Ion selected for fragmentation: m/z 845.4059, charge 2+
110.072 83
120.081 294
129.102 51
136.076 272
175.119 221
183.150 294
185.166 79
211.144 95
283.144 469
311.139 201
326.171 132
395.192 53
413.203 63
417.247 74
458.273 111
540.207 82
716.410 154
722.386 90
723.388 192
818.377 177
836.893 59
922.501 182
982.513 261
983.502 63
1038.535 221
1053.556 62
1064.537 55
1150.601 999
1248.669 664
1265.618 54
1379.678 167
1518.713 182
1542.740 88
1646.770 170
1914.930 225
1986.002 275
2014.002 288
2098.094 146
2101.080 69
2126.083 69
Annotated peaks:
- y(1) +R, 175.119
- y(3) +LE, 417.247
- y(5) +WI, 716.410
- y(7) +HE, 982.513
- y(8) +A, 1053.556
- y(9) +P, 1150.601
- y(10) +D, 1265.618
- y(11) +N, 1379.678
- y(12) +Y, 1542.740
- b(2) +FY, 311.139
- b(4) +ND, 540.207
- a(2), 283.144
- parent-NH3++, 836.893
- imm(H), 110.072
- imm(F), 120.081
- imm(Y), 136.076
Best hit: FYNDPAHEWILER
Conf.: 0.99
Mods: none; Theoretical neutral mass: 1688.7947 Da; Backbone bonds with an ion: 9 of 12; From protein: 5-deoxy-glucuronate isomerase (iolB, P42413); Neutral mass: 1688.797 Da

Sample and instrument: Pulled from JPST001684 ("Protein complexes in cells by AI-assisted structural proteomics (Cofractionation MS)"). This one is from Bacillus subtilis subsp. subtilis str. 168. Recorded for this sample: strain: 168. Protease used: trypsin. Spectra from Q Exactive.